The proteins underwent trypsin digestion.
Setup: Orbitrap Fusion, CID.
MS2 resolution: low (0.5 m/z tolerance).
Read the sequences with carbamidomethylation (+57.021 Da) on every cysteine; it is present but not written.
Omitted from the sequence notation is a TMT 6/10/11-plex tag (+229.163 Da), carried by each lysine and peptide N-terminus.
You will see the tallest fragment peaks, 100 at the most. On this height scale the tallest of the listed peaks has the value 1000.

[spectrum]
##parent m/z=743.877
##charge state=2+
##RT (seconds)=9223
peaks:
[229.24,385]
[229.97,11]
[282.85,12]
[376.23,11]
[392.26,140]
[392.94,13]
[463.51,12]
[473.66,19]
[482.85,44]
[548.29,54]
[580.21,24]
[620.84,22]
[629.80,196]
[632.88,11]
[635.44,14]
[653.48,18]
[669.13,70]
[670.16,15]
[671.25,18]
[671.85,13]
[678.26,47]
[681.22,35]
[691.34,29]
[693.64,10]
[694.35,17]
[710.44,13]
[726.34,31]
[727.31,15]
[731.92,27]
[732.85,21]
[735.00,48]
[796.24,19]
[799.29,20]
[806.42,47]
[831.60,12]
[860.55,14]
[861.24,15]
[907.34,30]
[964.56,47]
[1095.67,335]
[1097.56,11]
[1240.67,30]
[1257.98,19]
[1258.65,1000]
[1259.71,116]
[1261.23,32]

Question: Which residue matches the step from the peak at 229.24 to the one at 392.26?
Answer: Here the gap is 163.02, a match for tyrosine (Y) with its residue mass of 163.06.

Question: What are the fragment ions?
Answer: 229.24 [y2]; 392.26 [y3]; 580.21 [y5]; 681.22 [y6]; 691.34 [b4]; 735.00 [prec-H2O^2]; 806.42 [b5]; 907.34 [b6]; 964.56 [b7]; 1095.67 [b8]; 1240.67 [b9-H2O]; 1258.65 [b9]; 1259.71 [b9 isotope]

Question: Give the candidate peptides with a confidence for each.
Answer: NFSLDTGMYPL
Conf.: 99%